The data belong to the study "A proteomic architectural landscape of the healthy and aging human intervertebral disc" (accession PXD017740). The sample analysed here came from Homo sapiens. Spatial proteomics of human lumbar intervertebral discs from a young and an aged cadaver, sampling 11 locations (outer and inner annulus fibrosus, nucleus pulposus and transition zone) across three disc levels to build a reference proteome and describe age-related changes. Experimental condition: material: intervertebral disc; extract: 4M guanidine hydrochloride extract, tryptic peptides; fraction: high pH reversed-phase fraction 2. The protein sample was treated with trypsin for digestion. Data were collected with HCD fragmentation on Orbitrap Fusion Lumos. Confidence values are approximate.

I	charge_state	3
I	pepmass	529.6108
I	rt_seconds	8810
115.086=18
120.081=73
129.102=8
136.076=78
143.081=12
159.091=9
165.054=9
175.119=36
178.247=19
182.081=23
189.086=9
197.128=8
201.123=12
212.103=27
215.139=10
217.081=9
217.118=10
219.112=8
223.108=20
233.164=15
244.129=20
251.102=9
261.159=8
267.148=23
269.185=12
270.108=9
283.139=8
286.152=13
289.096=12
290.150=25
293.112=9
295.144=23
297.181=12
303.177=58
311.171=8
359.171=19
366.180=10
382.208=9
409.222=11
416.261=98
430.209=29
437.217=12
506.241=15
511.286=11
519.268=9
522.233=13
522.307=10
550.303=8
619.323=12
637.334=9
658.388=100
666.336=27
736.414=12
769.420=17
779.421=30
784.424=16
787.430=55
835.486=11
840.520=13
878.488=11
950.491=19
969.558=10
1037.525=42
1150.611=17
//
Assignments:
* 115.09 = a2
* 120.08 = imm(F)
* 136.08 = imm(Y)
* 143.08 = b2
* 175.12 = y1
* 201.12 = internal LS
* 219.11 = internal AF
* 223.11 = internal SY-CO
* 233.16 = internal FL-CO
* 251.10 = internal SY
* 261.16 = internal FL
* 267.15 = internal FF-CO
* 286.15 = y2-NH3
* 290.15 = b3
* 293.11 = internal YE
* 295.14 = internal FF
* 303.18 = y2
* 366.18 = internal AFF
* 409.22 = a4
* 416.26 = y3
* 437.22 = b4
* 519.27 = y8²⁺
* 522.31 = a5
* 550.30 = b5
* 619.32 = b6-H2O
* 637.33 = b6
* 658.39 = y5
* 769.42 = y6-H2O
* 787.43 = y6
* 950.49 = y7
* 1037.53 = y8
* 1150.61 = y9
ID: AAFFLSYEELLQR
Confidence: secure
Modifications: none | Chemical formula: C75H111N17O21 | Matched intensity: 66% | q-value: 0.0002 | From protein: Inter-alpha-trypsin inhibitor heavy chain H5 (ITIH5, Q86UX2) | Position in protein: 153-165 | Organism: Homo sapiens